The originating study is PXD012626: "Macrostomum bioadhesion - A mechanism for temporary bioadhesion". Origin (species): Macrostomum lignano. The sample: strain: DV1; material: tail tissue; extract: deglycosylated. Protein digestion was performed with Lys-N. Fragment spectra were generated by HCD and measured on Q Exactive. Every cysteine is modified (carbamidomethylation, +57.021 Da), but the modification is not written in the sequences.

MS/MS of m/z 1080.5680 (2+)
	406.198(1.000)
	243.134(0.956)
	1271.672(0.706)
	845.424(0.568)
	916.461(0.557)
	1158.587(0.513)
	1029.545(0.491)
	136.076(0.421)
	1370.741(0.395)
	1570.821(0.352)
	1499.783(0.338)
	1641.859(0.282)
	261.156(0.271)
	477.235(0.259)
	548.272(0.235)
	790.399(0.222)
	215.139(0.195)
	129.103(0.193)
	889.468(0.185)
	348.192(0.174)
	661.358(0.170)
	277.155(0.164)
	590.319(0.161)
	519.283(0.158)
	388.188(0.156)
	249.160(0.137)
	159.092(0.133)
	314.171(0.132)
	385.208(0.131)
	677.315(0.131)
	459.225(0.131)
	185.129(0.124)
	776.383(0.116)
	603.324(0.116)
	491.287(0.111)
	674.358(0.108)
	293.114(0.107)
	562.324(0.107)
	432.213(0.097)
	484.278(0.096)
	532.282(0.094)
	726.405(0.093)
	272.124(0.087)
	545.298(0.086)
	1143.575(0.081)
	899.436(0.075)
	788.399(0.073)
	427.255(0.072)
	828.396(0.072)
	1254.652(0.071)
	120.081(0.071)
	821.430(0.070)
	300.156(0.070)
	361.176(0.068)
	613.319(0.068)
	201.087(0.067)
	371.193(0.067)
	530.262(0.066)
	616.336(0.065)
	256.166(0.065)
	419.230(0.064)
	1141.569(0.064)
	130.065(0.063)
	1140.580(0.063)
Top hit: LEYLAAEVLELAGNAARDNK
Confidence: 99%
Modifications: none; Precursor error: -0.4 ppm; Intensity explained: 87%; Bonds covered: 16 of 19; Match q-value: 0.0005; Observed mass: 2159.121 Da; Termini: one end was not made by the enzyme
Ions assigned:
| m/z | ion |
|---|---|
| 129.103 | y1-H2O |
| 136.076 | immonium Y |
| 185.129 | int. LA |
| 201.087 | int. AE |
| 215.139 | a2 |
| 243.134 | b2 |
| 249.160 | int. YL-CO |
| 256.166 | int. LAA |
| 261.156 | y2 |
| 272.124 | int. AAE |
| 277.155 | int. YL |
| 293.114 | int. EY |
| 300.156 | int. AEV |
| 314.171 | int. ELA |
| 348.192 | int. YLA |
| 371.193 | int. AAEV |
| 385.208 | int. LAAE |
| 388.188 | b3-H2O |
| 406.198 | b3 |
| 419.230 | int. YLAA |
| 427.255 | int. LELA |
| 477.235 | int. EYLA |
| 491.287 | a4 |
| 519.283 | b4 |
| 532.282 | y4 |
| 562.324 | a5 |
| 590.319 | b5 |
| 603.324 | y5 |
| 661.358 | b6 |
| 674.358 | y6 |
| 788.399 | y7 |
| 790.399 | b7 |
| 821.430 | y16++ |
| 828.396 | y8-NH3 |
| 845.424 | y8 |
| 889.468 | b8 |
| 899.436 | y9-NH3 |
| 916.461 | y9 |
| 1029.545 | y10 |
| 1140.580 | y11-H2O |
| 1141.569 | y11-NH3 |
| 1158.587 | y11 |
| 1254.652 | y12-NH3 |
| 1271.672 | y12 |
| 1370.741 | y13 |
| 1499.783 | y14 |
| 1570.821 | y15 |
| 1641.859 | y16 |